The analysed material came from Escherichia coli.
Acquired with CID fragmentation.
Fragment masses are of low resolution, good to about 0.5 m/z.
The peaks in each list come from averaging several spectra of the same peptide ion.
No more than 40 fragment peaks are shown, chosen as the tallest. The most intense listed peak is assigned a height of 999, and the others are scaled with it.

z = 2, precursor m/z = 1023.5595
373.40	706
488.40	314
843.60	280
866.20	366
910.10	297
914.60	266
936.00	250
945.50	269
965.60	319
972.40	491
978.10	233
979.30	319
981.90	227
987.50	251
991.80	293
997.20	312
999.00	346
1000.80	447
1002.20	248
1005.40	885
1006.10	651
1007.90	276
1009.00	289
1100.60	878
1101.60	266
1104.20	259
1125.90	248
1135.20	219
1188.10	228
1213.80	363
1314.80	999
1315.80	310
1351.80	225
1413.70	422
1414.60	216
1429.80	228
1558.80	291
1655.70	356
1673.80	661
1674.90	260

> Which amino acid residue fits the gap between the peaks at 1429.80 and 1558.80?
A residue mass of 129.04, that of glutamate (E), matches the observed gap of 129.00.

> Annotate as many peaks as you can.
488.40  y4
843.60  y7
972.40  y8
1100.60  y9
1213.80  y10
1314.80  y11
1413.70  y12
866.20  y15++
1429.80  b13
1558.80  b14
373.40  y3 or b4
1673.80  y14 or b15
1101.60  y9 13C
1315.80  y11 13C
1414.60  y12 13C

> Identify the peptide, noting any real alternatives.
ESVGFLVTIKELLEDPTR, almost certain

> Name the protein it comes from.
Dihydrolipoyllysine-residue succinyltransferase component of 2-oxoglutarate dehydrogenase complex (sucB, P0AFG6), residues 383 to 400.

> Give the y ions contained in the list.
y4, y7, y8, y9, y10, y11, y12 and y15.